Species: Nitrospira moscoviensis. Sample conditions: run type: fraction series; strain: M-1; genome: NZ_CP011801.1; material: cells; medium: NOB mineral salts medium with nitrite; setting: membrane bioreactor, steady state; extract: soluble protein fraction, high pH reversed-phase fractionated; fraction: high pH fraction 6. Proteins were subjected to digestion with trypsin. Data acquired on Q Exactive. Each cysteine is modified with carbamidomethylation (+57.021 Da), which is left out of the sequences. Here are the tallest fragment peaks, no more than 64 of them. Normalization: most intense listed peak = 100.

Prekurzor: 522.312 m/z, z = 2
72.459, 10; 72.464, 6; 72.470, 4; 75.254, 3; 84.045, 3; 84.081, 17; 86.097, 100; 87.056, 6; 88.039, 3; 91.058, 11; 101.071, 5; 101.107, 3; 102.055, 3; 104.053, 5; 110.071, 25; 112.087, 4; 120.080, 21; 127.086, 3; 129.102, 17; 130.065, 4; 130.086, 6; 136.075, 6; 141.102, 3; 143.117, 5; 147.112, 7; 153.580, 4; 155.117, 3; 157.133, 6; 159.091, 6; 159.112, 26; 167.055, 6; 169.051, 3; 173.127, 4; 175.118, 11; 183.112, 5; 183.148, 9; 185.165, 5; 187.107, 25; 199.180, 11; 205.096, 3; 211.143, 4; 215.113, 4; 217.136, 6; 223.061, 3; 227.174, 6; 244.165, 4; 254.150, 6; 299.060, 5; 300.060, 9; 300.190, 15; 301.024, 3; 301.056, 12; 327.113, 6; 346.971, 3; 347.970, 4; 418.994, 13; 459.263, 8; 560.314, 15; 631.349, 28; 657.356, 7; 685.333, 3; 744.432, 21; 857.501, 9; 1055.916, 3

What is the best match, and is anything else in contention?
SVILATGGIGR
Assignment confidence: 99%

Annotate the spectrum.
- y_1, 175.118
- y_5, 459.263
- y_6, 560.314
- y_7, 631.349
- y_8, 744.432
- b_2, 187.107
- b_3, 300.190
- y_2-NH3, 215.113
- a_2, 159.112
- int(IL-CO), 199.180
- int(IL), 227.174
- imm. L/I, 86.097
- imm. R-NH3, 112.087